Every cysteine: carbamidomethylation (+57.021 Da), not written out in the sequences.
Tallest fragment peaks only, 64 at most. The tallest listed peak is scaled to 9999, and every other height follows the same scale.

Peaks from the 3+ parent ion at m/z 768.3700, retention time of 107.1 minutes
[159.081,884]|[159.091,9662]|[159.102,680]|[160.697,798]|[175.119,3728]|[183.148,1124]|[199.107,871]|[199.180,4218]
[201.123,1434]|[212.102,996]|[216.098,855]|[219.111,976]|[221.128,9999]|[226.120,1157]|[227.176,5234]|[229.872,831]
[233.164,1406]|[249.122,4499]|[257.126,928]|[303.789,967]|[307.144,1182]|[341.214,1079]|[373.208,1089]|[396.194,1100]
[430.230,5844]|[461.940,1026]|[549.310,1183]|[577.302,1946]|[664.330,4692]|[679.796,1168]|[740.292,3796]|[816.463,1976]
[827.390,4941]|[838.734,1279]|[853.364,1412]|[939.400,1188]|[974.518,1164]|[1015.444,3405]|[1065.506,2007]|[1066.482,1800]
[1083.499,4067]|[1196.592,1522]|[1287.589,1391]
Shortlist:
* LLFSQGCNWIQQYSFGPEK with an M+1 precursor (prob. 90%)
Mods: only the fixed ones; Formula: C106H152N26O30S; Calculated mass: 2301.0888 Da; Explained intensity: 48%; Bond coverage: 8 of 18; Source protein: Inactive ubiquitin thioesterase OTULINL (OTULINL, Q9NUU6); Protein positions: 171-189; Species: Homo sapiens; Measured neutral mass: 2302.088 Da (M+1 peak); Residues the ladder does not order: F3-W9, P17-K19
Matched peaks:
[159.081,884] unassigned|[159.091,9662] imm W|[159.102,680] unassigned|[160.697,798] unassigned|[175.119,3728] unassigned|[183.148,1124] unassigned|[199.107,871] unassigned|[199.180,4218] a2
[201.123,1434] unassigned|[212.102,996] unassigned|[216.098,855] internal-SQ|[219.111,976] unassigned|[221.128,9999] unassigned|[226.120,1157] unassigned|[227.176,5234] b2|[229.872,831] unassigned
[233.164,1406] unassigned|[249.122,4499] unassigned|[257.126,928] internal-QQ|[303.789,967] unassigned|[307.144,1182] unassigned|[341.214,1079] unassigned|[373.208,1089] y3|[396.194,1100] unassigned
[430.230,5844] y4|[461.940,1026] unassigned|[549.310,1183] unassigned|[577.302,1946] y5|[664.330,4692] y6|[679.796,1168] unassigned|[740.292,3796] unassigned|[816.463,1976] unassigned
[827.390,4941] y7|[838.734,1279] unassigned|[853.364,1412] unassigned|[939.400,1188] unassigned|[974.518,1164] unassigned|[1015.444,3405] unassigned|[1065.506,2007] y9-H2O|[1066.482,1800] y9-NH3
[1083.499,4067] y9|[1196.592,1522] y10|[1287.589,1391] unassigned

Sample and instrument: Organism of origin: Homo sapiens. Recorded for this sample: material: cultured cells; fraction: HILIC fraction 13. Protease used: trypsin. Fragmentation | HCD.